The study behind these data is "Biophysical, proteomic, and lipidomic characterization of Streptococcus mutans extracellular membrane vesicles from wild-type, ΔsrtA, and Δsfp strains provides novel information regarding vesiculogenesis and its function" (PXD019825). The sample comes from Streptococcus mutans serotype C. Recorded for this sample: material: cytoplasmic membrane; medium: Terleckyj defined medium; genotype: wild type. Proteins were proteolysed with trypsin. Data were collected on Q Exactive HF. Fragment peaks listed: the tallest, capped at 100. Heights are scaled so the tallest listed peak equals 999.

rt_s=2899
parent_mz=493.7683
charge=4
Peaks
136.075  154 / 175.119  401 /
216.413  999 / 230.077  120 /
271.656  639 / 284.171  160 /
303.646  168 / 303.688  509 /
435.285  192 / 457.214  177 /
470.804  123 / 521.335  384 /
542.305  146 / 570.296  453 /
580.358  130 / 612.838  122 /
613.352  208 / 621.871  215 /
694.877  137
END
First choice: GGRDAIC(cam)SNTALVNVIRR
Estimated confidence: 90%
Theoretical neutral mass: 1971.0432 Da
Intensity explained: 42%
Cleavages seen: 7 of 17
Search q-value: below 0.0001
Marked peaks: 175.12 y1; 435.29 y7^2; 457.21 b5; 470.80 y8^2; 521.34 y9^2; 542.31 a6; 570.30 b6; 613.35 y11-NH3^2; 621.87 y11^2